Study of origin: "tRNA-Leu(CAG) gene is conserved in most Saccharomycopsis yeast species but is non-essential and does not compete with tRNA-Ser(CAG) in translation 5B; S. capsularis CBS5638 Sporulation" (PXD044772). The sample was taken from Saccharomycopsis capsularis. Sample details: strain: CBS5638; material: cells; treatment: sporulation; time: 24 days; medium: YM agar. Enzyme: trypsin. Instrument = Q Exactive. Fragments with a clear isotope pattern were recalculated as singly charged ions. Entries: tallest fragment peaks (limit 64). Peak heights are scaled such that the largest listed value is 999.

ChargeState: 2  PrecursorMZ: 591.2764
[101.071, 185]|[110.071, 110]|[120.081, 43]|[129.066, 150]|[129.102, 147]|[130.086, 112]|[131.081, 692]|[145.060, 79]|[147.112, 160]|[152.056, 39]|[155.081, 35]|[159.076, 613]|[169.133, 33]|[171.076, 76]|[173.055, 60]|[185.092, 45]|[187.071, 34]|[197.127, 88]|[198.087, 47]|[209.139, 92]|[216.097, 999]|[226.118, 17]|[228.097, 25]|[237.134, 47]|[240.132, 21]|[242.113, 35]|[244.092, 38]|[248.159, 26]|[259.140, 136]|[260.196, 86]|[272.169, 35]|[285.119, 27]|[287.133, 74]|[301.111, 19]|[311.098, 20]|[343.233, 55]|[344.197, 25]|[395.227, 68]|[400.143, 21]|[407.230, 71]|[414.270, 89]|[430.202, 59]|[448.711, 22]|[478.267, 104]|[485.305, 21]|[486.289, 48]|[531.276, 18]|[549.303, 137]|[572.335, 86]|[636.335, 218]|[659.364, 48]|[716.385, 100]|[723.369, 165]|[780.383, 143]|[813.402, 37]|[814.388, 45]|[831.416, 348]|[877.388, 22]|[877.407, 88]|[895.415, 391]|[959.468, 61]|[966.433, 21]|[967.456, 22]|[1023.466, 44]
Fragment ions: [(147.11, "y1"), (260.20, "y2"), (407.23, "y3"), (478.27, "y4"), (549.30, "y5"), (636.34, "y6"), (723.37, "y7"), (780.38, "y8"), (895.42, "y9"), (1023.47, "y11"), (159.08, "b2"), (216.10, "b3"), (287.13, "b4"), (129.10, "y1-H2O"), (130.09, "y1-NH3"), (343.23, "y3-CH4SO"), (414.27, "y4-CH4SO"), (485.31, "y5-CH4SO"), (572.34, "y6-CH4SO"), (659.36, "y7-CH4SO"), (716.39, "y8-CH4SO"), (831.42, "y9-CH4SO"), (877.41, "y9-H2O"), (959.47, "y11-CH4SO"), (198.09, "b3-H2O"), (131.08, "a2"), (259.14, "a4"), (101.07, "int(AG-CO)"), (129.07, "int(AG)"), (145.06, "int(GS)"), (173.06, "int(N(deam)G)"), (187.07, "int(AN(deam))"), (244.09, "int(GAN(deam))"), (301.11, "int(GAN(deam)G)")]
Match: SAGAN(deam)GSSAAM(ox)LK 99%
PTMs: deamidation on N5 and oxidation on M11
Calculated mass: 1180.5394 Da
Precursor mass error: -1.0 ppm
Intensity explained: 83%
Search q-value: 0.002
Protein match: Protein transport protein Sec61 subunit beta (DASC09_053300, A0AAV5QSV8)
Protein positions: 32-44
Measured neutral mass: 1180.538 Da
Order not fixed by the main ion series: S1-A2